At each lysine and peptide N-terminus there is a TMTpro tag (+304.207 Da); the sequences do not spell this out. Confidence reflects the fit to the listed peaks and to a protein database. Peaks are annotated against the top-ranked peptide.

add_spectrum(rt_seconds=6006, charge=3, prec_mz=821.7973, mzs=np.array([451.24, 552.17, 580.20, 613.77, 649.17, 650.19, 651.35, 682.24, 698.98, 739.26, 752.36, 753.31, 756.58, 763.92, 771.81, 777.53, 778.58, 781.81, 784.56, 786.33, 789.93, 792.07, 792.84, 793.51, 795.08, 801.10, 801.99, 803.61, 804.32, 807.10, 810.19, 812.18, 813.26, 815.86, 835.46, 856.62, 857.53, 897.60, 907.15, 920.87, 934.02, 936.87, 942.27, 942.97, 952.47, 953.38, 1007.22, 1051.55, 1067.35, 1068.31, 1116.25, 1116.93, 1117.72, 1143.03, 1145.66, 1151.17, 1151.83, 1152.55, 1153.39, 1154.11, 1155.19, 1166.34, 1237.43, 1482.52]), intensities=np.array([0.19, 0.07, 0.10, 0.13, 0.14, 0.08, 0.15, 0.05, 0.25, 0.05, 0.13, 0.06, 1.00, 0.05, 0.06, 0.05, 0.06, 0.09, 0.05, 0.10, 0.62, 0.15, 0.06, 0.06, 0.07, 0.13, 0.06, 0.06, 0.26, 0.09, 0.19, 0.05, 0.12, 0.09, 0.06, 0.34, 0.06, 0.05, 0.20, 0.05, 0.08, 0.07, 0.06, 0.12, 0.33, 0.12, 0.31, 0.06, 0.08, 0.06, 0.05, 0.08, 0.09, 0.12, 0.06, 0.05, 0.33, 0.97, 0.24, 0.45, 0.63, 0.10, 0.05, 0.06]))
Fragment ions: 451.24 is y1 +K, 580.20 is y2 +E, 651.35 is y3 +A, 752.36 is y4 +T, 952.47 is y6 +AE, 1067.35 is y7 +D, 1166.34 is y8 +V, 1237.43 is y9 +A, 835.46 is y10 2+ +K, 1051.55 is y14 2+, 613.77 is b6 2+, 649.17 is b7 2+ +A, 698.98 is b8 2+ +V, 756.58 is b9 2+ +D, 792.07 is b10 2+ +A, 856.62 is b11 2+ +E, 907.15 is b12 2+ +T, 942.97 is b13 2+ +A, 1007.22 is b14 2+ +E, 815.86 is parent-H2O 3+, 753.31 is y4 isotope, 953.38 is y6 isotope, 1068.31 is y7 isotope
Ranked matches: {"GETTTKAVDAETAEK": "confident, 99%"}
Modified residues: only the fixed ones
Calculated monoisotopic mass: 2462.3686 Da
Precursor error: +0.6 ppm
Bonds covered: 11 of 14
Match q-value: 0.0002
Source protein: Immunoglobulin G-binding protein G (spg, P06654)
Protein's organism: Streptococcus sp.
Residues whose order the peaks leave open: E2-T5

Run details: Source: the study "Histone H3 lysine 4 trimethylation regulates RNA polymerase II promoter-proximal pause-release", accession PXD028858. The sample derives from Mus musculus. Recorded for this sample: strain: E14 embryonic stem cells, DPY30-mAID; material: cells; extract: immunoprecipitate; mixed conditions: vehicle (DMSO) 0 h and auxin 8 h; anti-RNA polymerase II and IgG control pull-downs. Cleaved with trypsin. Recorded with CID fragmentation (instrument: Orbitrap Fusion Lumos). Fragment tolerance: 0.5 m/z.